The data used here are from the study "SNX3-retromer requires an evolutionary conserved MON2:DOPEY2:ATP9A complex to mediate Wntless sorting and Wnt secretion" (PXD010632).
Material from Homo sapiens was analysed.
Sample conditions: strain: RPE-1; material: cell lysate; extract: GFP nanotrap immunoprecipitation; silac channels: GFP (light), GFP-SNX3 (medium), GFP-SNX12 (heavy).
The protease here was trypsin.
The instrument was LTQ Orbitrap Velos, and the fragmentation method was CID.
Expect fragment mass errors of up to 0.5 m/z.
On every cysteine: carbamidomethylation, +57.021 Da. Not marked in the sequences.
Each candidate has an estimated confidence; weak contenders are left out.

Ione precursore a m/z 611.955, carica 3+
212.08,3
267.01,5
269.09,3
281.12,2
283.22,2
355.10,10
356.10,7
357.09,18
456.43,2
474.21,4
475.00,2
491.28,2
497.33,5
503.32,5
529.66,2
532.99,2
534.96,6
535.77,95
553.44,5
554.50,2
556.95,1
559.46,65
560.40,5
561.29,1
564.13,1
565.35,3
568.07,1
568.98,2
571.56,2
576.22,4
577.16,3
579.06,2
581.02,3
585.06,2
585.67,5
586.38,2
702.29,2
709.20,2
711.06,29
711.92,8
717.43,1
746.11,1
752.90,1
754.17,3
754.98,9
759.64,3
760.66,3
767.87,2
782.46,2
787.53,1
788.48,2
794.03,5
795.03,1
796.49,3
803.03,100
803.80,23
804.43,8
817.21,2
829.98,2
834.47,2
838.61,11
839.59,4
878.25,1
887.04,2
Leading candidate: ASAPSPNAQVACDHCLK(+8)
Match confidence: low
Explained peaks:
565.35 y4
711.06 y12 2+
803.03 y14 2+
535.77 y14 3+
838.61 y15 2+
559.46 y15 3+
212.08 b3-H2O